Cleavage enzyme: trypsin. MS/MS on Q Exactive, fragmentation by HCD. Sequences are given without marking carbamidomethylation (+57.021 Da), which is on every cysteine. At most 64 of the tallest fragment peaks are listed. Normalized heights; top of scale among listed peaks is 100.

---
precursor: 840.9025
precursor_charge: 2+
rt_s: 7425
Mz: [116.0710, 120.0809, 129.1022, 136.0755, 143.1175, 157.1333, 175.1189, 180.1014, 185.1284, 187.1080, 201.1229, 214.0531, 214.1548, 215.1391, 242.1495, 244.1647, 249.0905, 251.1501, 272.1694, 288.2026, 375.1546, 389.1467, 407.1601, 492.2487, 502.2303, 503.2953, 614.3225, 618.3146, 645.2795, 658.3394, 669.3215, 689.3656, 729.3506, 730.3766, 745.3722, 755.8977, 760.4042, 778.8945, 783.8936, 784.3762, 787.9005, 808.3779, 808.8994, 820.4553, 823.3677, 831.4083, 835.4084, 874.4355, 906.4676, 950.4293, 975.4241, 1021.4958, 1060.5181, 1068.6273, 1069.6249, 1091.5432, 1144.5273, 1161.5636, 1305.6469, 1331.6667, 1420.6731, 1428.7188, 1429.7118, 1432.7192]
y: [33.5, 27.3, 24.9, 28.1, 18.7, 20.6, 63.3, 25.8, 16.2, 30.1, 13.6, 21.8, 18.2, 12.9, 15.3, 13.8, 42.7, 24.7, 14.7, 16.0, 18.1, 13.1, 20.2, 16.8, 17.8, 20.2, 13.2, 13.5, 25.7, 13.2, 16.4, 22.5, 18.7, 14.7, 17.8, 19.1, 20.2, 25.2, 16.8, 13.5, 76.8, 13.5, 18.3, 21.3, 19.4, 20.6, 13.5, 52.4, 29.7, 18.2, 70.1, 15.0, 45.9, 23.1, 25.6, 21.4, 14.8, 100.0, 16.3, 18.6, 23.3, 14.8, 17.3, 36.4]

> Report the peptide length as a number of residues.
15 amino acid residues.

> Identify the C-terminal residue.
Residue: arginine (R).

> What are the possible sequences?
TM(ox)TGITWNAADQTVR, 99%

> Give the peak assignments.
175.1189 = y1; 249.0905 = b2; 389.1467 = b4-H2O; 407.1601 = b4; 502.2303 = b5-H2O; 503.2953 = y4; 618.3146 = y5; 689.3656 = y6; 760.4042 = y7; 874.4355 = y8; 975.4241 = b9-NH3; 1060.5181 = y9; 1144.5273 = y10-NH3; 1161.5636 = y10; 1331.6667 = y12; 1432.7192 = y13

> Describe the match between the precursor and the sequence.
The deviation from the calculated m/z of 840.9041 is -1.9 ppm.

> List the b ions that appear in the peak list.
b2 and b4.